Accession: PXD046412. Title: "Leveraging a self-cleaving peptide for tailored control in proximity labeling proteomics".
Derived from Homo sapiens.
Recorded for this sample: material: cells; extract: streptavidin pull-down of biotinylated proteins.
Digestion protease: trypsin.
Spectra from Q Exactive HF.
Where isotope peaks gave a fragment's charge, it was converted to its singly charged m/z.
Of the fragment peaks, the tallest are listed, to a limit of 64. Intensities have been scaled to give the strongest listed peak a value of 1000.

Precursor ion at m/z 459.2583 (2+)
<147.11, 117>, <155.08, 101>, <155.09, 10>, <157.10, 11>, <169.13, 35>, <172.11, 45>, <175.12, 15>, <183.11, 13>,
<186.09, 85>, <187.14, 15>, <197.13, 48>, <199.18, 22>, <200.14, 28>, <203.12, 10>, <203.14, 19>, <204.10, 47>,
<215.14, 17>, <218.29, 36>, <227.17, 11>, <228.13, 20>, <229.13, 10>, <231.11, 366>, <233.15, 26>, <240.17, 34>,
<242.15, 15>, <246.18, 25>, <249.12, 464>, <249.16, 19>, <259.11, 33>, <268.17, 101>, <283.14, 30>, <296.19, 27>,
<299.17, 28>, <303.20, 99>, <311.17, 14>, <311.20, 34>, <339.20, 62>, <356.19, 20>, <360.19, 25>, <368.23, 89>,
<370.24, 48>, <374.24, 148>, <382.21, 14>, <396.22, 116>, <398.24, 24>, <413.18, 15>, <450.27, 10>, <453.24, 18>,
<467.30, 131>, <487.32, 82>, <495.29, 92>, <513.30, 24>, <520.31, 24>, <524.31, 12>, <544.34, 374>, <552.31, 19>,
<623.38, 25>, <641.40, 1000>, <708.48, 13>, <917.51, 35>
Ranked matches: {"EFPGLAGVK": 0.99}
Modified residues: none
Elemental formula: C43H68N10O12
Calculated monoisotopic mass: 916.5018 Da
Error: +0.2 ppm
Explained intensity: 66%
Cleavages seen: 7 of 8
Source protein: Thioredoxin domain-containing protein 5 (TXNDC5, Q8NBS9)
Position in protein: 367-375
Fragment ions: 147.11 [y1], 155.08 [int PG], 157.10 [int GV], 228.13 [int AGV], 242.15 [int GLA], 246.18 [y2], 249.12 [a2], 259.11 [b2-H2O], 268.17 [int PGL], 299.17 [int GLAG], 303.20 [y3], 339.20 [int PGLA], 374.24 [y4], 396.22 [int PGLAG], 413.18 [b4-H2O], 487.32 [y5], 495.29 [int PGLAGV], 544.34 [y6], 641.40 [y7], 917.51 [prec]